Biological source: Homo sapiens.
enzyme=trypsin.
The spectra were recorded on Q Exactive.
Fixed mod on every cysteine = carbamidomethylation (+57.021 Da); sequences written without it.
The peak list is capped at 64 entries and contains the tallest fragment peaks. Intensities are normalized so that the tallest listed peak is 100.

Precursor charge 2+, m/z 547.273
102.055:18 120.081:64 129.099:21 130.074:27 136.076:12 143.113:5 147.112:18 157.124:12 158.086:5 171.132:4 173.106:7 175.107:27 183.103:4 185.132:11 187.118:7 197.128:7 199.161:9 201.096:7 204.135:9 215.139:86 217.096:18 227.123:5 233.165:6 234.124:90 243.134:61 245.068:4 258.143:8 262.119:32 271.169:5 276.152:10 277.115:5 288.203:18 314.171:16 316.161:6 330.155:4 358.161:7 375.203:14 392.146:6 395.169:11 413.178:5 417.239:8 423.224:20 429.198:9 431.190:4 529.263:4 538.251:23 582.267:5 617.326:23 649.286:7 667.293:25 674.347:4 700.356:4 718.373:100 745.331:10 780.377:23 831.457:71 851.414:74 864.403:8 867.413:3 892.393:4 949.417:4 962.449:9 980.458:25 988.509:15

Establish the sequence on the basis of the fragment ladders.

With m/z 547.273 and charge 2+, the precursor has a neutral mass of 1092.531 Da.

y series, read from the C-terminus, starting from water plus a proton (19.018):
y1 147.112: +128.094 = K
y2 276.152: +129.040 = E
y3 423.224: +147.072 = F
y4 538.251: +115.027 = D
y5 667.293: +129.042 = E
y6 780.377: +113.084 = L/I
y7 851.414: +71.037 = A
y8 980.458: +129.044 = E
Between the last y ion and the whole peptide (MH+): 113.08 = L/I

b series (read from the N-terminus; start 1.007, a proton):
b2 243.134: +242.127 = possibly E + L/I, or K + N
b3 314.171: +71.037 = A

Match = LEALEDFEK, mass (calc.) = 1092.534 Da. Note that the steps do not separate L from I.

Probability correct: 0.99
Assignments: a2 215.139, y7 851.414, immonium F 120.081, b2 243.134, y5 667.293, y8 980.458, y6 780.377, y4 538.251, y3 423.224, immonium E 102.055, y1 147.112, b3 314.171, y2 276.152, y8-H2O 962.449, internal-ALED 429.198, y2-H2O 258.143, internal-LED 358.161, y5-H2O 649.286, internal-EDF 392.146